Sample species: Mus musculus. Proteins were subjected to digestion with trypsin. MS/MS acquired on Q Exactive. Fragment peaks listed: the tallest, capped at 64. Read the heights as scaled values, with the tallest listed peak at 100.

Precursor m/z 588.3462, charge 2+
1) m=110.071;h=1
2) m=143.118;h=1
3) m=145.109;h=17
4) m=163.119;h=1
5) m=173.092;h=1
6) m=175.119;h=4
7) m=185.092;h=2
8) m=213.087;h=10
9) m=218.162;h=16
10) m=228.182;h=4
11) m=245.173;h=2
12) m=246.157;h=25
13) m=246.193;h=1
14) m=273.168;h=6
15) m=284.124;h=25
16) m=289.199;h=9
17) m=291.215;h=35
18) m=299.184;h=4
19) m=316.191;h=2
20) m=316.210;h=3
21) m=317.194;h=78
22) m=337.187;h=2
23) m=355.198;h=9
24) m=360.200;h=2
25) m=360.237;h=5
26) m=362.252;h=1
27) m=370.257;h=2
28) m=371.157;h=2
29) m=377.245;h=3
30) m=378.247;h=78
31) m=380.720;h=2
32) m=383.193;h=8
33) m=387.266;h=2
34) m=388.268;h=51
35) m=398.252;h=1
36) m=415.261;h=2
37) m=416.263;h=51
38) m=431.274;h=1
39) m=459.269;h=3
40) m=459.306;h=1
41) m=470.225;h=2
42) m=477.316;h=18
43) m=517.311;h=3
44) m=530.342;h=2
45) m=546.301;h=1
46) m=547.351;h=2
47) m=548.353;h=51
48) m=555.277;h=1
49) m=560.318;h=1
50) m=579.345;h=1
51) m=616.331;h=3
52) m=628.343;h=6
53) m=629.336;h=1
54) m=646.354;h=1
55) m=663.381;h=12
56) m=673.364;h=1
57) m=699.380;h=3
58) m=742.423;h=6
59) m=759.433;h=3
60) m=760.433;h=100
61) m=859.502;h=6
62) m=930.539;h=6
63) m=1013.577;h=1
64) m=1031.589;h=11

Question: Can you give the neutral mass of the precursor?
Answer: Evaluating 2 × (m/z − 1.00728) gives 1174.678 Da.

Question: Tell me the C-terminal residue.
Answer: It is lysine (K).

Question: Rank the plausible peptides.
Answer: [iTRAQ4plex]-TAVPDAVSK[iTRAQ4plex], very high, 99%

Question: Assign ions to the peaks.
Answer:
- tag ion, 145.109
- internal PD-CO, 185.092
- internal PD, 213.087
- a1, 218.162
- b1, 246.157
- internal PDA, 284.124
- a2, 289.199
- y1, 291.215
- b2-H2O, 299.184
- b2, 317.194
- y2-H2O, 360.237
- y2, 378.247
- y6 2+, 380.720
- internal AVPD, 383.193
- a3, 388.268
- b3-H2O, 398.252
- b3, 416.263
- y3-H2O, 459.306
- internal PDAVS, 470.225
- y3, 477.316
- y4-H2O, 530.342
- y4, 548.353
- parent-H2O 2+, 579.345
- b5, 628.343
- y5-NH3, 646.354
- y5, 663.381
- b6, 699.380
- y6-H2O, 742.423
- y6, 760.433
- y7, 859.502
- y8, 930.539

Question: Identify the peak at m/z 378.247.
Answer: What appears at m/z 378.247 is y2, namely the last 2 residues (SK), charge 1+.

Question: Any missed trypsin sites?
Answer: No missed cleavages.

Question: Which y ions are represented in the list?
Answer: y1, y2, y3, y4, y5, y6, y7 and y8.